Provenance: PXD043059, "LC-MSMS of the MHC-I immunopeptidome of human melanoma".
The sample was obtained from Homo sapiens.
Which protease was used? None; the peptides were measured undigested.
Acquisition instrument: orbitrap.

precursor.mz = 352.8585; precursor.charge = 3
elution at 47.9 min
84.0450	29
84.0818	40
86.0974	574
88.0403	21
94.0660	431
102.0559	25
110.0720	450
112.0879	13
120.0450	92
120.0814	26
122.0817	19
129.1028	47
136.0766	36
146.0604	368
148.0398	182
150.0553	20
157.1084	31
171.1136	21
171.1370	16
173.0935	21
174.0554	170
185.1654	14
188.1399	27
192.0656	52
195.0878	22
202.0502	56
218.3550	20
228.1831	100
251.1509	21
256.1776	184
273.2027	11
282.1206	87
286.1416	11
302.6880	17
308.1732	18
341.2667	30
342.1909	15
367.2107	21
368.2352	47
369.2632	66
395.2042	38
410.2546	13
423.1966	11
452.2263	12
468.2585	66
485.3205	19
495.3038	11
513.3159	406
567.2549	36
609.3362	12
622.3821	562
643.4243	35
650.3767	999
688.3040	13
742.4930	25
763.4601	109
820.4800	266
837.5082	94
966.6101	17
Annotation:
y6 688.3040
b2 256.1776
b3 369.2632
b5 513.3159
b6 650.3767
b7 763.4601
b5-H2O 495.3038
a2 228.1831
a3 341.2667
a5 485.3205
a6 622.3821
int(GH) 195.0878
int(HL) 251.1509
int(SGH) 282.1206
int(GHL) 308.1732
int(LSGH) 395.2042
imm(Q-NH3) 84.0450
imm(L/I) 86.0974
imm(H) 110.0720
imm(R-NH3) 112.0879
Candidate: RVLSGHLM(+15.99)Q
Match probability: 90%
Mods: oxidation on M8
Formula: C44H77N15O13S
Precursor error: -0.9 ppm
Intensity explained: 61%
Cleavages seen: 5 of 8
Source protein: Zinc finger CCCH domain-containing protein 14 (ZC3H14, Q6PJT7)
Location: 495-503
Species: Homo sapiens
Precursor neutral mass: 1055.554 Da